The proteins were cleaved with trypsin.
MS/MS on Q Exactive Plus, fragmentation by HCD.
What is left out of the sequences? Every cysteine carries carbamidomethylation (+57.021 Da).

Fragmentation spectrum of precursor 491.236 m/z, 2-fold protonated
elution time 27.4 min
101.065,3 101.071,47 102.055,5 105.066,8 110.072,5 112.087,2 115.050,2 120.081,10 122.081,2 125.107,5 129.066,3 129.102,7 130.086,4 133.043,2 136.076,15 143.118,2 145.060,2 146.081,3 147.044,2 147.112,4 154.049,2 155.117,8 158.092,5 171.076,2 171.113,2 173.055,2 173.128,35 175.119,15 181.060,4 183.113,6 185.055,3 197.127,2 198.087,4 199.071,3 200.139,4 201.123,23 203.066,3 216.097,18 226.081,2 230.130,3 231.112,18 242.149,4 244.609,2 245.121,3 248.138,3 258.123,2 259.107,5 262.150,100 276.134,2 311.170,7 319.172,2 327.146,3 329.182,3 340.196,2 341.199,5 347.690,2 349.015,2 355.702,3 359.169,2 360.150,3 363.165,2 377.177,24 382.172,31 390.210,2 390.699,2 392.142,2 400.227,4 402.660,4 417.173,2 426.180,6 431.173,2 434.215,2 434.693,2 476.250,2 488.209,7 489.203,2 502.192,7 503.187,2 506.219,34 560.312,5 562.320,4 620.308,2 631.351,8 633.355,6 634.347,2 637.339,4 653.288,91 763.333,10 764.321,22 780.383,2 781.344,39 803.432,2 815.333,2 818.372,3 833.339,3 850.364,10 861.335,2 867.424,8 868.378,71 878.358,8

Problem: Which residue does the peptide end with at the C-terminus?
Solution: The residue is arginine (R).

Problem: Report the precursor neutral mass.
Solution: Neutral mass: 980.457 Da; formula: (m/z − 1.00728) × 2.

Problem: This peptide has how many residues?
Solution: Length: 8 residues.

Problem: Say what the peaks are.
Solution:
175.119 → y1 +R
262.150 → y2 +S
377.177 → y3 +D
506.219 → y4 +E
653.288 → y5 +F
327.146 → y5++
781.344 → y6 +Q
868.378 → y7 +S
434.693 → y7++
201.123 → b2 +LS
329.182 → b3 +Q
476.250 → b4 +F
158.092 → y1-NH3
245.121 → y2-NH3
359.169 → y3-H2O
360.150 → y3-NH3
488.209 → y4-H2O
244.609 → y4-H2O++
763.333 → y6-H2O
764.321 → y6-NH3
382.172 → y6-H2O++
850.364 → y7-H2O
426.180 → y7-NH3++
183.113 → b2-H2O
311.170 → b3-H2O
173.128 → a2
185.055 → internal-DS-H2O
198.087 → internal-SQ-H2O
203.066 → internal-DS
216.097 → internal-SQ
248.138 → internal-QF-CO
276.134 → internal-QF
363.165 → internal-SQF
392.142 → internal-FED
101.071 → imm(Q)
102.055 → imm(E)
112.087 → imm(R-NH3)
120.081 → imm(F)

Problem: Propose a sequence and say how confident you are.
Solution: LSQFEDSR
P(correct): 99%

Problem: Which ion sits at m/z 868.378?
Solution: m/z 868.378 = y7; the last 7 residues (SQFEDSR), charge 1+.

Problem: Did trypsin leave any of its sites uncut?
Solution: The peptide contains none.

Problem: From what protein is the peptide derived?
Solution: Cytochrome P450 (AXG93_4382s1130, A0A176VNV8), residues 150 to 157.